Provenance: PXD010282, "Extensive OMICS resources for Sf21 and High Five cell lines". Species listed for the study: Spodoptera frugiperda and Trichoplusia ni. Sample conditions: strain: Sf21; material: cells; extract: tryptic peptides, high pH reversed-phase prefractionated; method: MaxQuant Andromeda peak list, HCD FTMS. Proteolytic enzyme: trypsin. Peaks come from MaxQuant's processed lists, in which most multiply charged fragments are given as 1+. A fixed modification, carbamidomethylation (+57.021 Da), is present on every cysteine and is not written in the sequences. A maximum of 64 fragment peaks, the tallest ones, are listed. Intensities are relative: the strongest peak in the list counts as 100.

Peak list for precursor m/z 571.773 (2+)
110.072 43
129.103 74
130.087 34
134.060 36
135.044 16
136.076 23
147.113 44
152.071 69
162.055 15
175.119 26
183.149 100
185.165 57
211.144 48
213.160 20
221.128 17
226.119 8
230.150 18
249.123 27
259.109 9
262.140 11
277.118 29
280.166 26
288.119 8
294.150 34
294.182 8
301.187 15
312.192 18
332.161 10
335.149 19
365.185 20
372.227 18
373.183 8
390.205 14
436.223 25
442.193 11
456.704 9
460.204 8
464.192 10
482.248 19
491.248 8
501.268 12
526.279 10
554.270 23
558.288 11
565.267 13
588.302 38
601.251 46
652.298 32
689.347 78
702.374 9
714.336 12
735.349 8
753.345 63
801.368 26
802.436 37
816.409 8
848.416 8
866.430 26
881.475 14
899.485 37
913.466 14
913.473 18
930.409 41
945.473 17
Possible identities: {"YP[+15.9949]LTSEAAM[+15.9949]K": "uncertain, 45%"}
Neutral mass: 1141.531 Da
Peak labels: 147.113 (y1+), 294.150 (y2+), 365.185 (y3+), 436.223 (y4+), 565.267 (y5+), 652.298 (y6+), 753.345 (y7+), 866.430 (y8+), 277.118 (b2+), 390.205 (b3+), 491.248 (b4+), 129.103 (y1-H2O+), 130.087 (y1-NH3+), 230.150 (y2-CH4SO+), 301.187 (y3-CH4SO+), 372.227 (y4-CH4SO+), 501.268 (y5-CH4SO+), 588.302 (y6-CH4SO+), 689.347 (y7-CH4SO+), 802.436 (y8-CH4SO+), 848.416 (y8-H2O+), 259.109 (b2-H2O+), 249.123 (a2+), 288.119 (int SEA), 136.076 (imm(Y))